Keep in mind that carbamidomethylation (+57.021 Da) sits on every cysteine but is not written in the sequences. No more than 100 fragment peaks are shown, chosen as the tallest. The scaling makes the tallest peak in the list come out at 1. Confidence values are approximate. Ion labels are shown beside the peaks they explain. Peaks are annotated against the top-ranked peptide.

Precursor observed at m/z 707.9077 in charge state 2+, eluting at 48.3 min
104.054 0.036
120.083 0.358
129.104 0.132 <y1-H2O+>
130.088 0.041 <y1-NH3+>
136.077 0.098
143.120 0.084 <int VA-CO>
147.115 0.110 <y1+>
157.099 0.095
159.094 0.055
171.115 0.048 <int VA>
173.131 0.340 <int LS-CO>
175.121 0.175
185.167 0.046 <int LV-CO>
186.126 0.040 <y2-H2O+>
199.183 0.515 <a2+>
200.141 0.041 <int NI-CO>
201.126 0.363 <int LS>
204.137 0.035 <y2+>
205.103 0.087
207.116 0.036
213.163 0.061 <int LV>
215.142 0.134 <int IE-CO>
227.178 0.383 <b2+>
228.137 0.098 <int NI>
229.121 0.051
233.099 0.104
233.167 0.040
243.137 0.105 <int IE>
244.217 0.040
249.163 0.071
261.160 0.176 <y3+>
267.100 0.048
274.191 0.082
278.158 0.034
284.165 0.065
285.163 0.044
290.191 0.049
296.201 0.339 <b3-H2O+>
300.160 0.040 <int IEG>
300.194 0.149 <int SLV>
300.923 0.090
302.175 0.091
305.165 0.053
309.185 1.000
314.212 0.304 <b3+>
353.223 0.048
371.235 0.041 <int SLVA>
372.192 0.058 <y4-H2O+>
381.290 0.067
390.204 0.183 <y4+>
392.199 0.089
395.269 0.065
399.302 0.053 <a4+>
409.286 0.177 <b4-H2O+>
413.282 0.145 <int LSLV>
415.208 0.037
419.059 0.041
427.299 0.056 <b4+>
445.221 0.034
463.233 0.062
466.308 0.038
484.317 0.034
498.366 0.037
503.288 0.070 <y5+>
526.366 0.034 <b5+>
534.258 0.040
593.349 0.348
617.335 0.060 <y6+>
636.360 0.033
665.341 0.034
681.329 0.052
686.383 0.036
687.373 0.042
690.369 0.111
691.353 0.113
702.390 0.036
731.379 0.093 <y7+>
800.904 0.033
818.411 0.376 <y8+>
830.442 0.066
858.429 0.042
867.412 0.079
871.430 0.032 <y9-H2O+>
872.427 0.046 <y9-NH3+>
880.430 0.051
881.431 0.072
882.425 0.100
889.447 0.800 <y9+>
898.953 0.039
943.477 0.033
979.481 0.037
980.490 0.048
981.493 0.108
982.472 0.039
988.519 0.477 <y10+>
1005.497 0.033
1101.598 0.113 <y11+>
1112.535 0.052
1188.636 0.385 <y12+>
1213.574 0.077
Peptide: LLSLVASNNIEGGK
Probability: 99%
Not ruled out: nothing close
Mods: none; Chemical formula: C61H107N17O21; Calculated mass: 1413.7827 Da; Precursor mass error: +12.8 ppm; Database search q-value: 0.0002; From protein: D-ribose ABC transporter substrate-binding protein (RAK27_09695, A0AAW9K6B9); Position in protein: 122-135; Organism: Carnobacterium maltaromaticum; Measured neutral mass: 1413.801 Da

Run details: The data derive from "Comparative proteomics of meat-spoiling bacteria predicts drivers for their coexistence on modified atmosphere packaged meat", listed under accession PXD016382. Sample conditions: material: bacterial cells; medium: meat simulation medium; time: exponential growth phase. Proteins were digested with trypsin. Peptides were fragmented with HCD and the spectra were recorded on Q Exactive HF-X.